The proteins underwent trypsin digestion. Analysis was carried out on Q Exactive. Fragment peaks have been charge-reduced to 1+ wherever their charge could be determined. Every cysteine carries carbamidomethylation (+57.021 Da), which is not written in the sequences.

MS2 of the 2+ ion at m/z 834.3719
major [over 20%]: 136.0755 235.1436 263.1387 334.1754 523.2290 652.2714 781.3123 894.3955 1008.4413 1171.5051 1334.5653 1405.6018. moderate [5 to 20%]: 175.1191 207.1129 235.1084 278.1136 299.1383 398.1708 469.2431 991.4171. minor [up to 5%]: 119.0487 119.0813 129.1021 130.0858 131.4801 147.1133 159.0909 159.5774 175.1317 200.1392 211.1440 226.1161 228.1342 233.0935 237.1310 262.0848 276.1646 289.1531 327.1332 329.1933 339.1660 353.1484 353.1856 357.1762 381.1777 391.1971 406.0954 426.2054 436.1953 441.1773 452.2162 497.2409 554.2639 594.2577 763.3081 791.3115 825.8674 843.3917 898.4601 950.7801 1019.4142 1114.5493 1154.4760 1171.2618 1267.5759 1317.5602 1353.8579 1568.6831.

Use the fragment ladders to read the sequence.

The 2+ precursor ion, m/z 834.3719, has neutral mass 1666.729 Da.

y fragments, read from the C-terminus, starting with one water and one proton (19.018):
y1 175.1191: +156.1013 = R
y2 276.1646: +101.0455 = T
y3 436.1953: +160.0307 = C(+57.02)
y4 523.2290: +87.0337 = S
y5 652.2714: +129.0424 = E
y6 781.3123: +129.0409 = E
y7 894.3955: +113.0832 = L/I
y8 1008.4413: +114.0458 = N
y9 1171.5051: +163.0638 = Y
y10 1334.5653: +163.0602 = Y
y11 1405.6018: +71.0365 = A
Delta mass, final y ion to intact peptide (MH+): 262.13 = tentatively V + Y, order unknown

Starting from a proton (1.007), the b series reads from the N-terminus:
b2 263.1387: +262.1314 = tentatively V + Y, order unknown
b3 334.1754: +71.0367 = A
b4 497.2409: +163.0655 = Y

Reading, N- to C-terminus: [262.1314]AYYNLEESCTR (unresolved stretches are given as masses). Mass does not tell L from I, so L stands for either.

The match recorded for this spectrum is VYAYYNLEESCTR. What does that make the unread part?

VY weighs 262.132, for the gap of 262.1314.
Whole peptide: calculated 1666.730 Da, measured 1666.729.

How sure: 0.99
What each peak is: 136.0755 is immonium Y, 175.1191 is y1, 200.1392 is int(NL-28), 207.1129 is int(YA-28), 228.1342 is int(NL), 235.1084 is int(YA), 235.1436 is a2, 262.0848 is int(CT), 263.1387 is b2, 276.1646 is y2, 278.1136 is int(YN), 299.1383 is int(YY-28), 327.1332 is int(YY), 334.1754 is b3, 339.1660 is int(NLE-18), 357.1762 is int(NLE), 391.1971 is int(YNL), 398.1708 is int(YAY), 436.1953 is y3, 441.1773 is int(YYN), 469.2431 is a4, 497.2409 is b4, 523.2290 is y4, 554.2639 is int(YYNL), 652.2714 is y5, 763.3081 is y6-18, 781.3123 is y6, 894.3955 is y7, 991.4171 is y8-17, 1008.4413 is y8, 1154.4760 is y9-17, 1171.5051 is y9, 1334.5653 is y10, 1405.6018 is y11